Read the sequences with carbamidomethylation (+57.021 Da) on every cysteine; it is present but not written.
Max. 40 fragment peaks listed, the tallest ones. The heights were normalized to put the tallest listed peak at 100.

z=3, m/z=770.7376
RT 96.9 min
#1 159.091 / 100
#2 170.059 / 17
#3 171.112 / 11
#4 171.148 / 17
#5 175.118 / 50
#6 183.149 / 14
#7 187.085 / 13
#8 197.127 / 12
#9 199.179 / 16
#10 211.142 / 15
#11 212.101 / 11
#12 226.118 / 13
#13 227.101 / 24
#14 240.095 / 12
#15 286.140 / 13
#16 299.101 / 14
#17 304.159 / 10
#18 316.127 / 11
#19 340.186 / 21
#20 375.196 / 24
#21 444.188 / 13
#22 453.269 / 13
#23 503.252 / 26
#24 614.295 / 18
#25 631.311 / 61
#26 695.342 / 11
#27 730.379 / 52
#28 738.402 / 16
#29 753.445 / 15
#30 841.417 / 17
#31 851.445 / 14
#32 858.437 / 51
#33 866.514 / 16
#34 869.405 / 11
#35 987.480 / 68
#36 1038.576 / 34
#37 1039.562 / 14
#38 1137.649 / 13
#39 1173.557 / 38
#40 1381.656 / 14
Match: ATKPELLLGDVWEQVQQAER 0.99
Modifications: none
Precursor error: -4.6 ppm
Explained intensity: 72%
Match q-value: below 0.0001
Measured neutral mass: 2309.191 Da
Order not shown by the fragments: A1-L7, L8-D10
What each peak is:
* 175.118 = y1
* 304.159 = y2
* 375.196 = y3
* 503.252 = y4
* 631.311 = y5
* 730.379 = y6
* 858.437 = y7
* 987.480 = y8
* 1173.557 = y9
* 753.445 = b7
* 1038.576 = b10
* 1137.649 = b11
* 841.417 = y7-NH3
* 453.269 = b9-H2O²⁺
* 171.112 = internal-LG
* 227.101 = internal-PE
* 286.140 = internal-LGD
* 316.127 = internal-WE
* 340.186 = internal-PEL
* 444.188 = internal-WEQ
* 159.091 = imm. W

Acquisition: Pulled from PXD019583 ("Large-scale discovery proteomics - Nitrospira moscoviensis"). Source species: Nitrospira moscoviensis. Conditions of this sample: run type: fraction series; strain: M-1; genome: NZ_CP011801.1; material: cells; medium: NOB mineral salts medium with nitrite; setting: membrane bioreactor, steady state; extract: soluble protein fraction, high pH reversed-phase fractionated; fraction: high pH fraction 6. The digesting enzyme was trypsin. Measured on Q Exactive.